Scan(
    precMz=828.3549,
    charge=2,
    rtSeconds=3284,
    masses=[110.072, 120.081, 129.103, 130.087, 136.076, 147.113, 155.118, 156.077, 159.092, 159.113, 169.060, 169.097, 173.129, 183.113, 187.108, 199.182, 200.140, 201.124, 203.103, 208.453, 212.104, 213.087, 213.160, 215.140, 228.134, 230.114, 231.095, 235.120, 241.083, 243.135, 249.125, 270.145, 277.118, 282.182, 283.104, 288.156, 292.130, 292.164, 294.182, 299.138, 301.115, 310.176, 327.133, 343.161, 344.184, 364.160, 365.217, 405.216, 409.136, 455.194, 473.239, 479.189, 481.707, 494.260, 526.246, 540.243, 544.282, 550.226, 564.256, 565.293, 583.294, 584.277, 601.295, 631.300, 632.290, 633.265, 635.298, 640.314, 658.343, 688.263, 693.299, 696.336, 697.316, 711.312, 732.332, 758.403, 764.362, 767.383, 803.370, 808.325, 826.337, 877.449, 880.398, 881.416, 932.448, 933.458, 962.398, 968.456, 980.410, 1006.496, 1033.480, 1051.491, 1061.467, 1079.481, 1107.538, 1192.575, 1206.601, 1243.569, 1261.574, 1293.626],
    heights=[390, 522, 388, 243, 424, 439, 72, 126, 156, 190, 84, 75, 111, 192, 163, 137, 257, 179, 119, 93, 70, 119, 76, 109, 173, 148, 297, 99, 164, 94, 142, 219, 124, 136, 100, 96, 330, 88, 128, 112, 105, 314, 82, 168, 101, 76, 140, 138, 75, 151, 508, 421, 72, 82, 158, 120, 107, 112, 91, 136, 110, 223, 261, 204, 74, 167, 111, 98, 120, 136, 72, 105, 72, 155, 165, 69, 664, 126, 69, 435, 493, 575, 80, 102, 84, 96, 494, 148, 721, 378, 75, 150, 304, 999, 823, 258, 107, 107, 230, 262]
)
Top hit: [Gln->pyro-Glu]-QEEGNFSNAMAEAFK [90%]
PTMs: cyclisation to pyroglutamate on the N-terminus | Molecular formula: C71H102N18O26S | Calculated monoisotopic mass: 1654.6933 Da | Mass error: +1.2 ppm | Share of listed intensity explained: 15% | Backbone bonds with an ion: 10 of 14 | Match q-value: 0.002 | Residues whose order the peaks leave open: Q1-E2, E3-F6
Assigned peaks:
120.081	Imm-F
129.103	y1-H2O
130.087	y1-NH3
147.113	y1
213.087	a2
241.083	b2
294.182	y2
365.217	y3
409.136	b4-H2O
494.260	y4
565.293	y5
688.263	b6
696.336	y6
767.383	y7
881.416	y8
968.456	y9
Another precursor seems to contribute: EFAPHEDPGVISVTEIYQYYK [z=3] - b2 277.118, y2 310.176, y3 473.239, y4 601.295, b6 711.312, y5 764.362, b7 826.337, y6 877.449, b9 980.410, b10 1079.481, y8 1107.538, y9 1206.601, y10 1293.626

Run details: Enzymatic digestion was performed using trypsin. Which instrument and fragmentation? Q Exactive and HCD.